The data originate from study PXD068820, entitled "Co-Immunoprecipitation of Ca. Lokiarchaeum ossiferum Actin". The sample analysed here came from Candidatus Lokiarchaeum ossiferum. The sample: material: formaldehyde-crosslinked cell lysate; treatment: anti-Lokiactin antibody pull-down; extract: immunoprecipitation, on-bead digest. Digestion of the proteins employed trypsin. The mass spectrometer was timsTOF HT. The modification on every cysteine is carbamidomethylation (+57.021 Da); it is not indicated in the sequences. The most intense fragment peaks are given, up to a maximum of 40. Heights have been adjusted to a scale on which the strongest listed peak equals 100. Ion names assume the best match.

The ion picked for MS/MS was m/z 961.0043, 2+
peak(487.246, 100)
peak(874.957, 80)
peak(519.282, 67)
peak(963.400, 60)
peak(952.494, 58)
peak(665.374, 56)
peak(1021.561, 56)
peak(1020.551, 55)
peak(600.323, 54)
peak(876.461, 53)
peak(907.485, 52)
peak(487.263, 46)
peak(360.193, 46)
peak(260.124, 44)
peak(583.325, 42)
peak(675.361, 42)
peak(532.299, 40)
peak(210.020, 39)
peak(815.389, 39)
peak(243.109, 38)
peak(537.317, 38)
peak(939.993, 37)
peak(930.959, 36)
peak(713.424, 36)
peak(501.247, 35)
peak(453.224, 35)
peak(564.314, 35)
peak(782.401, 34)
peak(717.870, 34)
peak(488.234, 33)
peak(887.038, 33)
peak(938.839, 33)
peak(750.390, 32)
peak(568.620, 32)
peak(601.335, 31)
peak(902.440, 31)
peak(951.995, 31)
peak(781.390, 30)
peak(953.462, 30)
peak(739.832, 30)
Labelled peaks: {"243.109": "int GGQ", "260.124": "b3", "487.246": "b5", "537.317": "y4", "665.374": "y5", "717.870": "y12(2+)", "874.957": "y15(2+)", "907.485": "y8", "951.995": "p-18(2+)", "952.494": "p-17(2+)", "1020.551": "y9", "1021.561": "y9 13C"}
Proposed sequence: TASVQIWDLGGQQAYRK
Estimated confidence: 90%
Close rivals: n/a
Modifications: none | Precursor mass error: +4.5 ppm | From protein: GTP-binding protein (NEF87_005027, A0ABY6I2G3) | Protein positions: 57-73 | Organism: Candidatus Lokiarchaeum | Residues whose order the peaks leave open: T1-A2, V4-Q5, I6-D8, G10-Q12, A14-K17